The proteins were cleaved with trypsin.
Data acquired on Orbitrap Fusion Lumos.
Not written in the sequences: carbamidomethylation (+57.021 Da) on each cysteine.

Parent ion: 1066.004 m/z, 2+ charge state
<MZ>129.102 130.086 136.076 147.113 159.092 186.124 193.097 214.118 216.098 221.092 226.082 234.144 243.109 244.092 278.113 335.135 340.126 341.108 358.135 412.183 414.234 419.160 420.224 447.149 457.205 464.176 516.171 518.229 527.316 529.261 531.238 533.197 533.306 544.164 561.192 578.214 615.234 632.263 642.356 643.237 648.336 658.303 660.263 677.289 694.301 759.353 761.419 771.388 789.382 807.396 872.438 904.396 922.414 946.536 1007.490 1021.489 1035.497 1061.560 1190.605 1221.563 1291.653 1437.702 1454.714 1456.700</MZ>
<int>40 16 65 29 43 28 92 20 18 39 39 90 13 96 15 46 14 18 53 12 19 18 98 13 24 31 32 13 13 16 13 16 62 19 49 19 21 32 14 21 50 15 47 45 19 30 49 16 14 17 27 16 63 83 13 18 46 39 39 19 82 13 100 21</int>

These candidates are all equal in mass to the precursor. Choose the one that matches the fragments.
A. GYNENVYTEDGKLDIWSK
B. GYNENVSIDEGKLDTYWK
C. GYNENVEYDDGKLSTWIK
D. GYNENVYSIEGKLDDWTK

Best fit: A
b and y ions matched: 16 for A, 7 for B, 7 for C and 8 for D.

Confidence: firm, 99%
Annotation: 129.10 is y1-H2O | 130.09 is y1-NH3 | 136.08 is imm. Y | 147.11 is y1 | 159.09 is imm. W | 186.12 is int GK | 193.10 is a2 | 214.12 is int NV | 216.10 is int NE-CO | 221.09 is b2 | 226.08 is int NE-H2O | 234.14 is y2 | 244.09 is int NE | 278.11 is int YN | 335.14 is b3 | 340.13 is int NEN-H2O | 358.14 is int NEN | 414.23 is int DGKL | 420.22 is y3 | 447.15 is b4-NH3 | 457.21 is int NENV | 464.18 is b4 | 533.31 is y4 | 561.19 is b5-NH3 | 578.21 is b5 | 648.34 is y5 | 660.26 is b6-NH3 | 677.29 is b6 | 761.42 is y6 | 946.54 is y8 | 1061.56 is y9 | 1190.61 is y10 | 1291.65 is y11 | 1454.71 is y12